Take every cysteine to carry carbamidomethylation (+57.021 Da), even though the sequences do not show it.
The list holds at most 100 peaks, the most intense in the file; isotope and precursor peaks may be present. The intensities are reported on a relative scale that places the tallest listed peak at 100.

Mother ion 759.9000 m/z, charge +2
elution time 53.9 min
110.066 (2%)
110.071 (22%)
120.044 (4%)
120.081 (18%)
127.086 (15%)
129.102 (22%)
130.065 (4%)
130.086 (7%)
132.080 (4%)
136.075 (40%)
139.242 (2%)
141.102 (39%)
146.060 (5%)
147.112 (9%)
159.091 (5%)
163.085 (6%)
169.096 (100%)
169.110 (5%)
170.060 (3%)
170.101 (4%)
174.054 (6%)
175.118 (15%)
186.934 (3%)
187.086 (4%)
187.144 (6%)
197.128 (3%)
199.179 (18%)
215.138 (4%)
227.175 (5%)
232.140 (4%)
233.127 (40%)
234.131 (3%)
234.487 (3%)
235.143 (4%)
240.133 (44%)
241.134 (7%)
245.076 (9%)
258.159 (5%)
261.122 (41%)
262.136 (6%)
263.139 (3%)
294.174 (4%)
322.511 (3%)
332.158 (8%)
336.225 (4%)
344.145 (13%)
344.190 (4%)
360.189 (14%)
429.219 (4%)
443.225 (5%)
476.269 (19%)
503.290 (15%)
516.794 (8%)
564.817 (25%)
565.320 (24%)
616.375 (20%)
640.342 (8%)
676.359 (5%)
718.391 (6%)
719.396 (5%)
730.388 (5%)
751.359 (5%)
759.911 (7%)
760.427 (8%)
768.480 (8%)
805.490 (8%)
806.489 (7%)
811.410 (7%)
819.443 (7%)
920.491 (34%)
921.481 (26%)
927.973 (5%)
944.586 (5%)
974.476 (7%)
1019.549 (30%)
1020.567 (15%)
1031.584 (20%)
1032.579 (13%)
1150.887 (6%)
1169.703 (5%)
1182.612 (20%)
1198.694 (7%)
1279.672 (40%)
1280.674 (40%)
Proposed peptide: PAAPYVTTLETLDK
Probability: 99%
Close rivals: none in contention
Modified residues: none | Calculated mass: 1517.7977 Da | Precursor error: -8.1 ppm | Matched intensity: 57% | Protein: Ethanolamine-phosphate cytidylyltransferase (PCYT2, Q99447) | Organism: Homo sapiens | Measured neutral mass: 1517.785 Da | Order not shown by the fragments: P1-A2, L9-E10, T11-L12
Peak annotations: 169.096 [b2], 240.133 [b3], 261.122 [internal PY], 1280.674 [y11 isotope], 136.075 [Imm-Y], 233.127 [internal PY-CO], 1279.672 [y11], 141.102 [a2], 920.491 [y8], 1019.549 [y9], 129.102 [y1-H2O], 1182.612 [y10], 476.269 [y4], 360.189 [internal PYV], 147.112 [y1], 640.342 [y11 2+], 332.158 [internal APY], 819.443 [y7], 241.134 [b3 isotope], 130.086 [y1-NH3], 718.391 [y6], 262.136 [y2], 187.144 [internal TL-CO], 719.396 [y6 isotope], 170.101 [b2 isotope], 235.143 [internal YV-CO], 215.138 [internal TL], 197.128 [internal TL-H2O], 263.139 [internal YV], 234.131 [internal PY-CO isotope]

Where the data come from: Sample: Homo sapiens. Tandem mass spectra were obtained by HCD.